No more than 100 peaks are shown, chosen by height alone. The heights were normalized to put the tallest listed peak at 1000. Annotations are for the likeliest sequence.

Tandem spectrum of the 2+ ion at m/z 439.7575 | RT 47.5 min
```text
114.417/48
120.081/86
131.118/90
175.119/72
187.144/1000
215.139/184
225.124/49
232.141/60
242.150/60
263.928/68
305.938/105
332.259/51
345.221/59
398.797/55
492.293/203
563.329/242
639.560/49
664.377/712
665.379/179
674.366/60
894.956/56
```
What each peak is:
- y(1), 175.119
- y(2), 232.141
- y(3), 345.221
- y(4), 492.293
- y(5), 563.329
- y(6), 664.377
- b(2), 215.139
- a(2), 187.144
- immonium F, 120.081
- y(6) isotope, 665.379
Putative peptide: TLTAFLGR, confident, 99%
Calculated monoisotopic mass: 877.5022 Da | Mass error: -1.9 ppm | Matched intensity: 80% | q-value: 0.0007 | Measured neutral mass: 877.500 Da | Specificity: one end was not made by the enzyme | Stretches of unproven order: T1-L2

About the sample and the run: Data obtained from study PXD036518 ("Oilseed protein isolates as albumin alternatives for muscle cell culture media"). Sample conditions: organism: Glycine max; material: soybean protein isolate; extract: alkaline extraction, acid precipitation, soluble at pH 7.2, ultrafiltration 3 kDa. Cleavage enzyme: trypsin. Precursors were fragmented using HCD; instrument: Orbitrap Exploris 480.